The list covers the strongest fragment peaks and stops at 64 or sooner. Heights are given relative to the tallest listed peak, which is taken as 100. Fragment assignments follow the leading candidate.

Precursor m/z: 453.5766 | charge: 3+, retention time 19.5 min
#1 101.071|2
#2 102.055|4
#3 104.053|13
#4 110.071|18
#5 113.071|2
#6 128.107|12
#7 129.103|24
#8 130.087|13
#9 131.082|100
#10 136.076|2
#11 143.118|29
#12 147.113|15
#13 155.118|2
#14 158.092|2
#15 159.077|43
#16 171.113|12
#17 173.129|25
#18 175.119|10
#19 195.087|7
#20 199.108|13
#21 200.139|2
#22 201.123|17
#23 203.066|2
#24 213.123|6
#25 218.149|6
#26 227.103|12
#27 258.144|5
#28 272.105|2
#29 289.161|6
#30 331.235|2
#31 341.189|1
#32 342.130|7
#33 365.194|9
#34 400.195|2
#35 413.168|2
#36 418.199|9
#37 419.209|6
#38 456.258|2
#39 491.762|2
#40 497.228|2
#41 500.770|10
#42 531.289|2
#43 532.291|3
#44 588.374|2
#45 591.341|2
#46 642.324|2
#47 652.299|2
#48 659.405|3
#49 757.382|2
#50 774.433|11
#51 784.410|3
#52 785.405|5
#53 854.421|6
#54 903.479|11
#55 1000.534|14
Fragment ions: [(147.11, "y1 +K"), (218.15, "y2 +A"), (331.24, "y3 +L"), (588.37, "y5 +KE"), (659.41, "y6 +A"), (774.43, "y7 +D"), (903.48, "y8 +E"), (1000.53, "y9 +P"), (500.77, "y9++"), (159.08, "b2 +SA"), (258.14, "b3 +V"), (129.10, "y1-H2O"), (130.09, "y1-NH3"), (200.14, "y2-H2O"), (201.12, "y2-NH3"), (491.76, "y9-H2O++"), (131.08, "a2"), (143.12, "AV-CO internal"), (171.11, "AV internal"), (199.11, "TP internal"), (227.10, "PE internal"), (342.13, "PED internal"), (413.17, "PEDA internal"), (102.06, "imm(E)")]
Peptide: SAVTPEDAKELAK (99%)
Mods: none; Chemical formula: C58H99N15O22; Mass error: -0.7 ppm; Intensity explained: 68%; Bonds covered: 10 of 12; Measured neutral mass: 1357.708 Da

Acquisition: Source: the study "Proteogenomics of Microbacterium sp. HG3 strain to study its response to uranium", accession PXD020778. Species sampled: Microbacterium sp. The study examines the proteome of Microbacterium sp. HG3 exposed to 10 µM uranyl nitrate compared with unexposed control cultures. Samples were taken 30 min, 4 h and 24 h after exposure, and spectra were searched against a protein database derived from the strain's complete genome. Sample details: strain: HG3. Digest: trypsin. Acquired on Q Exactive HF.